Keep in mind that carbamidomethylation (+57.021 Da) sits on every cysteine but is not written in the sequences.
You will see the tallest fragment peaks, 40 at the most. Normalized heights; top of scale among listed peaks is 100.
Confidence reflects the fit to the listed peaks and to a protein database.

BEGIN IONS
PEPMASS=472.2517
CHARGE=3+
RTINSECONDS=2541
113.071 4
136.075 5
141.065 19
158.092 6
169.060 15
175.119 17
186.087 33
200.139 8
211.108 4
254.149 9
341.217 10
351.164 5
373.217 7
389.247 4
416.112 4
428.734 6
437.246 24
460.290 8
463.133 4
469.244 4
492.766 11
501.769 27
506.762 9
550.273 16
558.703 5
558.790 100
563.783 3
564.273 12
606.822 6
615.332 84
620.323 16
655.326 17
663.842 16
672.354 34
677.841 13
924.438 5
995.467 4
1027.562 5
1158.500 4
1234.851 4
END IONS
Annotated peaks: y1 at 175.119, y3 at 389.247, y4 at 460.290, y6 2+ at 373.217, y7 2+ at 437.246, y8 2+ at 501.769, y9 2+ at 558.790, y10 2+ at 615.332, y11 2+ at 672.354, b2 at 186.087, b10 2+ at 564.273, y7-NH3 2+ at 428.734, y8-H2O 2+ at 492.766, y9-NH3 2+ at 550.273, y10-NH3 2+ at 606.822, y11-NH3 2+ at 663.842, b2-NH3 at 169.060, a2 at 158.092
Candidates:
  ANINEQREATLR (0.99)
Chemical formula: C57H99N21O21 | Theoretical neutral mass: 1413.7324 Da | Mass error: +0.6 ppm | Intensity explained: 73% | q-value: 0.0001 | Observed mass: 1413.733 Da | Order taken from the database: R7-E8

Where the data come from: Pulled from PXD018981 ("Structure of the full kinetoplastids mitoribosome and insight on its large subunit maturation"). Species listed for the study: Leishmania tarentolae and Trypanosoma cruzi cruzi. Cryo-EM study of mitoribosomes purified from the kinetoplastid parasites Leishmania tarentolae and Trypanosoma cruzi. Proteomics of the purified mitoribosome samples identifies their protein composition. The two species are analysed separately, without a treatment comparison. Cleaved with trypsin. The instrument used was Q Exactive.